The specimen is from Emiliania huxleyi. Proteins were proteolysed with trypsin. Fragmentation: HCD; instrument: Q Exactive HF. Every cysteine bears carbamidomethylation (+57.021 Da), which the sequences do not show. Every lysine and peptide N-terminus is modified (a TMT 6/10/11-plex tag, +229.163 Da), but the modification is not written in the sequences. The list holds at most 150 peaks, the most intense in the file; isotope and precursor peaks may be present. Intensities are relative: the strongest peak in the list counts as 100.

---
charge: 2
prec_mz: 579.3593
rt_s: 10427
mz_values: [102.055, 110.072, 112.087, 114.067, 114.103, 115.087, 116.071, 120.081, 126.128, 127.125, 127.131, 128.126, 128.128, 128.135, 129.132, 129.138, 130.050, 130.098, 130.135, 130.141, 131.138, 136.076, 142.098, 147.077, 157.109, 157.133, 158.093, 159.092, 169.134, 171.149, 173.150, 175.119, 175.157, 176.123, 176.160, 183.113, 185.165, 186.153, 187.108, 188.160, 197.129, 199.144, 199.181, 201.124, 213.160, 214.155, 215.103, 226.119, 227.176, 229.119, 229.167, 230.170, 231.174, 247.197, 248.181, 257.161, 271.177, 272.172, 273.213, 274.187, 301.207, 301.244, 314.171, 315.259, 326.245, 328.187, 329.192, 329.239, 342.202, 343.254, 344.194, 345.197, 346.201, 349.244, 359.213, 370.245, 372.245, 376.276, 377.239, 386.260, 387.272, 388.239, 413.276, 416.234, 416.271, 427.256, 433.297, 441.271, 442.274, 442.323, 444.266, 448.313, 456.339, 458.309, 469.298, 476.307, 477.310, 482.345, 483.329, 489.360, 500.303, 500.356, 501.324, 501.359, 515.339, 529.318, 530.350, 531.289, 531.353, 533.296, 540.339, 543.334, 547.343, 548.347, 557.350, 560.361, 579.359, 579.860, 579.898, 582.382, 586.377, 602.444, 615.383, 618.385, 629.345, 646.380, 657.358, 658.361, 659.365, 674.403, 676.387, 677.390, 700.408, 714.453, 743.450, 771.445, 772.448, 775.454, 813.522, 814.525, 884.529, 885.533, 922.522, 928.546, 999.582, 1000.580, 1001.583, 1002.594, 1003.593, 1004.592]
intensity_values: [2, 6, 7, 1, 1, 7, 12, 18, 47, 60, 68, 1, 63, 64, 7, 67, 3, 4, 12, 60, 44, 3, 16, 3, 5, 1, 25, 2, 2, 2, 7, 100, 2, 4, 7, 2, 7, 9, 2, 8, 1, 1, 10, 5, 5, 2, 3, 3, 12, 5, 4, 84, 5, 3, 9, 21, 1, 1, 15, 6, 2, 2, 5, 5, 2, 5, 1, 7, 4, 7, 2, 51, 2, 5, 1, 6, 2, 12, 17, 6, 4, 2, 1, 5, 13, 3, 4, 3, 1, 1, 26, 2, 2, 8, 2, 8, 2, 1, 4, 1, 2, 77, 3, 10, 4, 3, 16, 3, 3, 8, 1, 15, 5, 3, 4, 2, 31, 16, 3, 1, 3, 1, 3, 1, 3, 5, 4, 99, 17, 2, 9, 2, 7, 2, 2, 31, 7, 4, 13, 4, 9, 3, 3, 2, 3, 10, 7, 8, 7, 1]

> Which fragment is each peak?
175.119	y1 +R
274.187	y2 +V
387.272	y3 +L
500.356	y4 +L
615.383	y5 +D
343.254	b1 +L
543.334	b3 +EA
658.361	b4 +D
771.445	b5 +L
884.529	b6 +L
157.109	y1-H2O
158.093	y1-NH3
257.161	y2-NH3
370.245	y3-NH3
482.345	y4-H2O
483.329	y4-NH3
315.259	a1
515.339	a3
743.450	a5
579.359	prec++
185.165	internal-LV-CO
199.181	internal-LL-CO
201.124	internal-DL-CO
213.160	internal-LV
227.176	internal-LL
229.119	internal-DL
326.245	internal-LLV
342.202	internal-DLL
441.271	internal-DLLV
102.055	imm(E)
112.087	imm(R-NH3)
230.170	whole tag
126.128	reporter ion
127.125	reporter ion
127.131	reporter ion
128.126	reporter ion
128.128	reporter ion
128.135	reporter ion
129.132	reporter ion
129.138	reporter ion
130.135	reporter ion
130.141	reporter ion
131.138	reporter ion
176.123	y1 M+1
231.174	whole tag M+1
442.274	internal-DLLV M+1
501.359	y4 M+1
579.860	prec++ M+1
659.365	b4 M+1
772.448	b5 M+1
885.533	b6 M+1

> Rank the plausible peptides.
LEADLLVR, confident

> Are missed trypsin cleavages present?
No, none.

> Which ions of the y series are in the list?
y1, y2, y3, y4 and y5.

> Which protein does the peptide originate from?
Ferric reductase NAD binding domain-containing protein (EHUX00137_LOCUS8931, A0A7S3RVL5), residues 108 to 115.